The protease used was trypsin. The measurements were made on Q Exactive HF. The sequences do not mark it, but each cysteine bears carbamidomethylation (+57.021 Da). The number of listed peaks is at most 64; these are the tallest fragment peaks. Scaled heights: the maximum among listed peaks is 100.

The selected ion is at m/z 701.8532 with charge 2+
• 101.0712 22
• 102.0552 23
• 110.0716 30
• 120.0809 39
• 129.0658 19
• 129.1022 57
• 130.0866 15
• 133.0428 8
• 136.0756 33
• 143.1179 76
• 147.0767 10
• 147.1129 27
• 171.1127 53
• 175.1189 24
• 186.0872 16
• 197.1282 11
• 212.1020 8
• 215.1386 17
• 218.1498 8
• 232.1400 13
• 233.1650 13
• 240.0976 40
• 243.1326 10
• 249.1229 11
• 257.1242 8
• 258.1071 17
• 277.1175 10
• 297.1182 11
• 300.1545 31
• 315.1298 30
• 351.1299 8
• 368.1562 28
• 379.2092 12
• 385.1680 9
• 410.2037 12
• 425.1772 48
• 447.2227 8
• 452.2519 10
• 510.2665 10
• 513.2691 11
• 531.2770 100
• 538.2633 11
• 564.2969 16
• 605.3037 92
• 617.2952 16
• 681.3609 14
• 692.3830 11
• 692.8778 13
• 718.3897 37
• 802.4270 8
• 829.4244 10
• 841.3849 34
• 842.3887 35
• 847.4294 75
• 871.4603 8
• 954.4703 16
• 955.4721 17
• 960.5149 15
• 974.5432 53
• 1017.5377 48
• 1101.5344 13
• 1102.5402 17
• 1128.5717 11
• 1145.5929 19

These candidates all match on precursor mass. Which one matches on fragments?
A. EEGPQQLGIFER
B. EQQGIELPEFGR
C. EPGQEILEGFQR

Final answer: B, EQQGIELPEFGR.

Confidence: almost certain, 99%
Interpreted peaks:
- 605.30: y5
- 847.43: y7
- 1017.54: y9
- 425.18: b4-H2O
- 240.10: b2-H2O
- 120.08: immonium F
- 718.39: y6
- 368.16: b3-H2O
- 175.12: y1
- 102.06: a1
- 101.07: immonium Q
- 1145.59: y10
- 258.11: b2
- 564.30: y10-H2O^2+
- 960.51: y8
- 232.14: y2
- 379.21: y3
- 1128.57: y10-NH3
- 538.26: b5-H2O
- 829.42: y7-H2O
Probable second peptide in the scan: GIEFICTQSFAK (2+), giving y1 147.11, b2 171.11, y2 218.15, b3 300.15, b4 447.22, y4 452.25, y6 681.36, y7 841.38, y8 954.47, y9 1101.53